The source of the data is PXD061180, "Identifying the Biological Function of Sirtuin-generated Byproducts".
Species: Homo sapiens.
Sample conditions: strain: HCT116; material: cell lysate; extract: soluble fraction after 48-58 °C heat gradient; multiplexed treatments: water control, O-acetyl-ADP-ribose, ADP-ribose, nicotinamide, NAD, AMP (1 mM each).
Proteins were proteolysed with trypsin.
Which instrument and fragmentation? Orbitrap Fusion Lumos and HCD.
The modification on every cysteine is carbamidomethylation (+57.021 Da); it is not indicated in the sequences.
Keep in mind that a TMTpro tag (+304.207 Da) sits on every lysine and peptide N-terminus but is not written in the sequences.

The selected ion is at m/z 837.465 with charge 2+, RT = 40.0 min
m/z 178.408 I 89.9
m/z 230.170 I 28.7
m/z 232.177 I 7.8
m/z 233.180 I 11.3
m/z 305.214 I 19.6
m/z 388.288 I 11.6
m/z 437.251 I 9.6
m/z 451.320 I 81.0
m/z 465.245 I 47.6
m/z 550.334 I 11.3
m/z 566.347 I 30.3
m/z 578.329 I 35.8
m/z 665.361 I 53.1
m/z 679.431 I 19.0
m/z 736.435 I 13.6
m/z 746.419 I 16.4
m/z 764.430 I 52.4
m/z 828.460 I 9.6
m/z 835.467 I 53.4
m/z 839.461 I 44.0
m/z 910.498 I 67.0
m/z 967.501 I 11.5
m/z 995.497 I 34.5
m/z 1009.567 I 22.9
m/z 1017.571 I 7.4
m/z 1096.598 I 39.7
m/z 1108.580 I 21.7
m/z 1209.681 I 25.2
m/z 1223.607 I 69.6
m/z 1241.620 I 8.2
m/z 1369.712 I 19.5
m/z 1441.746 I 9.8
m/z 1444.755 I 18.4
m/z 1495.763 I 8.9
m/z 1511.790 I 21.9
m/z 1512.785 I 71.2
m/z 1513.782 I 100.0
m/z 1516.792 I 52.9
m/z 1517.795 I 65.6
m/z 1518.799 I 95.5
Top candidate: CLSVACLDK
Confidence: 0.99
Mods: only the fixed ones; Formula: C59[13C]14H126N14[15N]4O21S2; Calculated monoisotopic mass: 1672.9137 Da; Intensity explained: 56%; Bond coverage: 8 of 8; Protein match: Heat shock factor protein 1 (HSF1, Q00613)
Fragment ions: 305.21 [tag ion], 437.25 [a1], 451.32 [y1], 465.25 [b1], 550.33 [a2], 566.35 [y2], 578.33 [b2], 665.36 [b3], 679.43 [y3], 736.44 [a4], 746.42 [b4-H2O], 764.43 [b4], 828.46 [p-H2O(2+)], 835.47 [b5], 839.46 [y4], 910.50 [y5], 967.50 [a6], 995.50 [b6], 1009.57 [y6], 1096.60 [y7], 1108.58 [b7], 1209.68 [y8], 1223.61 [b8]